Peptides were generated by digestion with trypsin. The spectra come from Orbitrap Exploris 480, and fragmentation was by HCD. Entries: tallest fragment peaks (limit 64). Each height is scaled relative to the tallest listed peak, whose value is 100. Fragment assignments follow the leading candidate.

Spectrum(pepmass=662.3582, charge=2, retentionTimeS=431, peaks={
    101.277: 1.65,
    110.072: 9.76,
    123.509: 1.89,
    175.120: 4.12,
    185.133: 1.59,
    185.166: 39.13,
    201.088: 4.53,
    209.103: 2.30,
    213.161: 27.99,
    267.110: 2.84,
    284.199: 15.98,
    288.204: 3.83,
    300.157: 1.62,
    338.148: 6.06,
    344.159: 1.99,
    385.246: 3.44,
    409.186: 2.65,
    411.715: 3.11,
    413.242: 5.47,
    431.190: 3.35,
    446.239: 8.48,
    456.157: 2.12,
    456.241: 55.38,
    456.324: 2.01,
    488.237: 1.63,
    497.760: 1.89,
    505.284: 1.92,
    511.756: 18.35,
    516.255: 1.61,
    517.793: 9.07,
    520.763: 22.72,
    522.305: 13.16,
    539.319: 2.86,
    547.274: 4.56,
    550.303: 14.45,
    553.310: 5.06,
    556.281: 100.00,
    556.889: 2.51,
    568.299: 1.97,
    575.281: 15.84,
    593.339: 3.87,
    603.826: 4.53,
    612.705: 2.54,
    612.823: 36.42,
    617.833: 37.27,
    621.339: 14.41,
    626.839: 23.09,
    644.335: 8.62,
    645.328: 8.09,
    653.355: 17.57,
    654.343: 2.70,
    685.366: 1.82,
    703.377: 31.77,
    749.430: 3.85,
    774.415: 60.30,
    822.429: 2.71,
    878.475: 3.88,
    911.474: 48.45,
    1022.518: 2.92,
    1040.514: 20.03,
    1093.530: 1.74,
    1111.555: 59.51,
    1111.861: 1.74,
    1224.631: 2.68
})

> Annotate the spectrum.
446.239  y4
575.281  y5
703.377  y6
774.415  y7
911.474  y8
456.241  y8++
1040.514  y9
520.763  y9++
1111.555  y10
556.281  y10++
1224.631  y11
612.823  y11++
213.161  b2
284.199  b3
413.242  b4
550.303  b5
621.339  b6
749.430  b7
878.475  b8
517.793  b9++
553.310  b10++
617.833  b11++
201.088  y2-H2O
685.366  y6-H2O
511.756  y9-H2O++
547.274  y10-H2O++
185.166  a2
385.246  a4
522.305  a5
593.339  a6
653.355  parent-H2O++
209.103  internal-HA
267.110  internal-EH
338.148  internal-AEH
409.186  internal-AEHA
110.072  immonium H

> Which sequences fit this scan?
VIAEHAKERAEA, 99%

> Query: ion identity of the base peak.
At m/z 556.281 the ion is y10++, which denotes the last 10 residues (AEHAKERAEA), charge 2+.